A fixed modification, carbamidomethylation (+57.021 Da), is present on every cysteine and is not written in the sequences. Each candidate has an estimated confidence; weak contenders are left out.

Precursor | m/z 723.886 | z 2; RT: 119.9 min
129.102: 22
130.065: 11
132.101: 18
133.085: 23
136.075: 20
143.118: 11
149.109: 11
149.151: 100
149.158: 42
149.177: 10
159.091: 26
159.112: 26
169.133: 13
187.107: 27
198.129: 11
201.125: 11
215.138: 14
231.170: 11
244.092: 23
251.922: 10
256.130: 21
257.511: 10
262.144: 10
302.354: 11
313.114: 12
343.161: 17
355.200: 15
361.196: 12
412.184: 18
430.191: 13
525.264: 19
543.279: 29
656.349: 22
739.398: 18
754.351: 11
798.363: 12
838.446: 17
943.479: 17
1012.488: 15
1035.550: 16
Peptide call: VDQSILTGESVSVI (99%)
Modifications: none
Cleavages seen: 7 of 13
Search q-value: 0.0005
Neutral mass: 1445.757 Da
Peptide ends: one end was not made by the enzyme
Fragment assignments:
132.10 y1
231.17 y2
343.16 b3
430.19 b4
543.28 b5
656.35 b6
943.48 b9
412.18 b4-H2O
525.26 b5-H2O
739.40 b7-H2O
1012.49 b10-H2O
187.11 a2

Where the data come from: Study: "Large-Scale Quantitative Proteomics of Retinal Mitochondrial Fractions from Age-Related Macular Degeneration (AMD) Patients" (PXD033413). Material from Homo sapiens was analysed. The digest was prepared with trypsin. Tandem mass spectra were obtained on Orbitrap Fusion Lumos.